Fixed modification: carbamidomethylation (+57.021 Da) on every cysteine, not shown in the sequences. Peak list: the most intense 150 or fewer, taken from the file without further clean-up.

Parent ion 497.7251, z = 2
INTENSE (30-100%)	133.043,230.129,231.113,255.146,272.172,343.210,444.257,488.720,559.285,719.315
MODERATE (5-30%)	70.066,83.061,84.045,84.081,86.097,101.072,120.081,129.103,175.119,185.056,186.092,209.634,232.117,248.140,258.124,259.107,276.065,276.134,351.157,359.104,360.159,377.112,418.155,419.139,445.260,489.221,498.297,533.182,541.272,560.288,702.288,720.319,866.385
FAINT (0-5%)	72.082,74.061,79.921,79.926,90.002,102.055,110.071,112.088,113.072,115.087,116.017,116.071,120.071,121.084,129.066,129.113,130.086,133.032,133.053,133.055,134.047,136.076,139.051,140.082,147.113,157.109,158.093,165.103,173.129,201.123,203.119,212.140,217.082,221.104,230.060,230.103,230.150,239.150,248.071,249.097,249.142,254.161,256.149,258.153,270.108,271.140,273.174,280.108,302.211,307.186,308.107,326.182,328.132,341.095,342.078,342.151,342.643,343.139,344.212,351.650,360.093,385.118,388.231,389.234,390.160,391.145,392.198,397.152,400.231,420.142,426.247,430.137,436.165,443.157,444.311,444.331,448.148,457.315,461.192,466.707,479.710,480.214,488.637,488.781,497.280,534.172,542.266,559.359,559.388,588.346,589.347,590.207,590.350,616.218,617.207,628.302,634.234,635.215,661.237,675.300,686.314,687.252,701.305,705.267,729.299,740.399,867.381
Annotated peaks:
y1 +R 175.12
y2 +P 272.17
y3 +A 343.21
y4 +T 444.26
y5 +D 559.29
y6 +C 719.32
y6^2 360.16
y7 +F 866.39
b2 +QF 276.13
b3 +C 436.17
y1-H2O 157.11
y1-NH3 158.09
y2-H2O 254.16
y2-NH3 255.15
y3-NH3 326.18
y4-H2O 426.25
y5-H2O 541.27
y5-H2O^2 271.14
y6-H2O 701.31
y6-NH3 702.29
y6-H2O^2 351.16
y6-NH3^2 351.65
b2-H2O 258.12
b2-NH3 259.11
b3-H2O 418.16
b3-NH3 419.14
b4-H2O 533.18
b4-NH3 534.17
b5-H2O 634.23
b5-NH3 635.22
b6-H2O 705.27
a1 101.07
a2 248.14
p-H2O^2 488.72
internal DT 217.08
internal CD-CO 248.07
internal CD 276.07
internal FC 308.11
internal CDT-H2O 359.10
internal CDT 377.11
internal CDTA 448.15
imm(P) 70.07
imm(T) 74.06
imm(Q-NH3) 84.05
imm(R-NH3) 112.09
imm(F) 120.08
imm(R) 129.11
imm(C(cam)) 133.04
imm(F) 13C 121.08
imm(C(cam)) 13C 134.05
a2 13C 249.14
y2-NH3 13C 256.15
y2 13C 273.17
y3 13C 344.21
b3-NH3 13C 420.14
y4 13C 445.26
p-H2O^2 13C 489.22
y5 13C 560.29
y6 13C 720.32
y7 13C 867.38
Top candidate: QFCDTAPR (confidence 99%)
Modifications: only the fixed ones | Molecular formula: C41H63N13O14S | Calculated monoisotopic mass: 993.4338 Da | Cleavages seen: 7 of 7 | Neutral mass: 993.436 Da

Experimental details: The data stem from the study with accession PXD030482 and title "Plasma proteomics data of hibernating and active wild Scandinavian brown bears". Material from Ursus arctos arctos was analysed. Sample details: material: blood plasma (EDTA); extract: 50K MWCO filter permeate. The proteins had been digested by trypsin. Instrument: Q Exactive HF (fragmentation by HCD).